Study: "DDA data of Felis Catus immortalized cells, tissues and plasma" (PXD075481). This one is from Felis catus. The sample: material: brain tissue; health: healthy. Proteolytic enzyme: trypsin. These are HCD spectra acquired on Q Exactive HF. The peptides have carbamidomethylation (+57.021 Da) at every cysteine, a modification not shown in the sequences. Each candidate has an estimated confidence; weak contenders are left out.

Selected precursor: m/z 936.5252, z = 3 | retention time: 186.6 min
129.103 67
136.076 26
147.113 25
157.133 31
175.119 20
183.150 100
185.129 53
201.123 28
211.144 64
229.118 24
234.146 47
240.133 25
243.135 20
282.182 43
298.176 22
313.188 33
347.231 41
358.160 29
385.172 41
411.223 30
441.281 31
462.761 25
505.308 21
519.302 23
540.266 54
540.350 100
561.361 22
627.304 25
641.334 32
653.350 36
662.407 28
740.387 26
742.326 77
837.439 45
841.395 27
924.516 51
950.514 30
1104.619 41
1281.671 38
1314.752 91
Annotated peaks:
183.150  int. LP-28
540.350  b5
1314.752  y12
129.103  y1-18
211.144  int. LP
540.266  int. PLAEE
185.129  b2
924.516  b9
234.146  y2
282.182  int. PLA
347.231  y3
1104.619  y10
385.172  int. PTAD
1281.671  b12
653.350  int. PLAEEI
313.188  b3
641.334  b12(2+)
157.133  a2
441.281  b4
411.223  int. PLAE
358.160  int. DLE
201.123  int. LS
662.407  y6
147.113  y1
462.761  b9(2+)
229.118  int. DL
519.302  b10(2+)
298.176  int. VPT
561.361  y5
243.135  int. LE
Peptide: LAQKVPTADLEDVLPLAEEITTILSK
Confidence in the match: very strong, 99%
Modified residues: none | Chemical formula: C126H215N29O42 | Theoretical neutral mass: 2806.5579 Da | Precursor error: -1.5 ppm | Explained intensity: 80% | Source protein: Vitamin D-binding protein (GC, A0ABI7XRM3) | Location: 239-264 | Organism: Felis catus | Neutral mass: 2806.554 Da